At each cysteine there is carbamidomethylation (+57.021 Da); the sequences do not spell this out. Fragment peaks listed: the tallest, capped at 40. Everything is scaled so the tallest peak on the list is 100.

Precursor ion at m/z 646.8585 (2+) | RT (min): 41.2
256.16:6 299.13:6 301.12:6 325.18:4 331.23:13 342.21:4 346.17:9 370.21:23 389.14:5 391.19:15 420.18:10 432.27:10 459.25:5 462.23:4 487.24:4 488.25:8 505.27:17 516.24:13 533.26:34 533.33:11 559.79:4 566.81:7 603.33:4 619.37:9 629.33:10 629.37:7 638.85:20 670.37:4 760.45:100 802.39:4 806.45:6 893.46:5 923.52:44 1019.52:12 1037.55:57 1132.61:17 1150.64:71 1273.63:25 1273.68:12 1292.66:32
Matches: {"AALNYINTTLAK": "very strong"}
Chemical formula: C58H97N15O18
Precursor mass error: -8.6 ppm
Backbone bonds with an ion: 7 of 11
Residues the ladder does not order: I6-N7, L10-K12
Ion assignments:
b3 256.16
y3 331.23
a4 342.21
b4 370.21
internal-LNY 391.19
y4 432.27
internal-ALNY 462.23
a5 505.27
b5-17 516.24
b5 533.26
y5 533.33
y10-18^2 566.81
b6-17 629.33
y6-18 629.37
y7 760.45
y8 923.52
y9 1037.55
y10-18 1132.61
y10 1150.64

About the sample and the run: The proteins had been digested by trypsin.